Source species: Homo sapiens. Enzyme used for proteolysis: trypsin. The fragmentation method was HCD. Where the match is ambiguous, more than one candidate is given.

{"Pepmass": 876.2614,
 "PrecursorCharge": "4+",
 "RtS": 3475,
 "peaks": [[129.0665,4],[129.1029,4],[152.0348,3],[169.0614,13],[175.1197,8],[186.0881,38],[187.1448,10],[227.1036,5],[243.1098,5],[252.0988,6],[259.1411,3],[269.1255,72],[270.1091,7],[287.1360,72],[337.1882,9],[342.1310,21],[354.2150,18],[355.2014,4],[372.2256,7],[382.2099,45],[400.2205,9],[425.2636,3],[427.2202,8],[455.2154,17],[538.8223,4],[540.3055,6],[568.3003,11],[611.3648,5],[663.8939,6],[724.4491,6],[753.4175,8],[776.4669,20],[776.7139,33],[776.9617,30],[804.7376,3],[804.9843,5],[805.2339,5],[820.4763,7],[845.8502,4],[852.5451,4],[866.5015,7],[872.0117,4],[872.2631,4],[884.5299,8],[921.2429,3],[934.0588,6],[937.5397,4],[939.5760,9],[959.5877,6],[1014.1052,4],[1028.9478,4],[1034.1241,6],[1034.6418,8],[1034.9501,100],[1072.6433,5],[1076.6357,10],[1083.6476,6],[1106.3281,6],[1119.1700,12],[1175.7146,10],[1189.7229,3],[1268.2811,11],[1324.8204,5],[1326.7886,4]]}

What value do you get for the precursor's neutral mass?
3501.016 Da [(m/z − 1.00728) × 4].

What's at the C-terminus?
R, that is, arginine.

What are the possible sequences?
GQTIPEDILGKIAVSIVKALEHLHSKLSVIHR - high

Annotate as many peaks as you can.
{"b2-NH3": 169.06, "y1": 175.12, "b2": 186.09, "int(PE)": 227.10, "a3": 259.14, "b3-H2O": 269.13, "b3-NH3": 270.11, "b3": 287.14, "int(PED)": 342.13, "y6-NH3 2+": 354.22, "a4": 372.23, "b4-H2O": 382.21, "b4": 400.22, "y3": 425.26, "int(IPED)": 455.22, "y9 2+": 538.82, "b11-NH3 2+": 568.30, "y5": 611.36, "y11 2+": 663.89, "y6": 724.45, "b15-NH3 2+": 753.42, "y29 4+": 804.74, "y29 4+ M+1": 804.98, "y29 4+ M+2": 805.23, "y14 2+": 820.48, "y23 3+": 845.85, "y7": 852.55, "parent-NH3 4+": 872.01, "parent-NH3 4+ M+1": 872.26, "y15 2+": 884.53, "y25 3+": 921.24, "y16 2+": 934.06, "y8": 939.58, "y26 3+": 959.59, "y18 2+": 1034.12, "y28 3+": 1034.95, "y29 3+": 1072.64, "y9": 1076.64, "y19 2+": 1083.65, "y30 3+": 1106.33, "y20 2+": 1119.17, "y21 2+": 1175.71, "y10": 1189.72, "y23 2+": 1268.28, "y24 2+": 1324.82, "y11": 1326.79}